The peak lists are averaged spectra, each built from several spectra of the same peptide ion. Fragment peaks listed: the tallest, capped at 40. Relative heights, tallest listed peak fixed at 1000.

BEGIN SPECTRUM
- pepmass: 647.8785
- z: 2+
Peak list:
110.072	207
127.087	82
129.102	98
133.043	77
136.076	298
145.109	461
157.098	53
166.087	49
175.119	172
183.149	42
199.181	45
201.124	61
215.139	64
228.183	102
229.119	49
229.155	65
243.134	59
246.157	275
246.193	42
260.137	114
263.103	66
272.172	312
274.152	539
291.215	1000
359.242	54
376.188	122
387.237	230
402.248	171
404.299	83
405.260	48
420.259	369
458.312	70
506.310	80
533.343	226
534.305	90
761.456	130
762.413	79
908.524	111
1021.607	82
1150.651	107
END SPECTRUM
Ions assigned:
291.215  y1
420.259  y2
533.343  y3
761.456  y5
908.524  y6
1021.607  y7
274.152  b1
387.237  b2
534.305  b3
762.413  b5
402.248  y2-H2O
246.157  a1
359.242  a2
506.310  a3
201.124  DL-CO internal
215.139  LE-CO internal
229.119  DL internal
243.134  LE internal
263.103  FD internal
376.188  LFD internal
145.109  intact tag
Rank 1: [iTRAQ4plex]-ELFDLLEK[iTRAQ4plex]
Est. probability: 99%
Close rivals: none
Elemental formula: C55[13C]6H99N11[15N]2O17; Calculated monoisotopic mass: 1293.7424 Da; Order not fixed by the main ion series: D4-L5

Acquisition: The origin of the sample is Plasmodium falciparum. Ion dissociation was performed by HCD.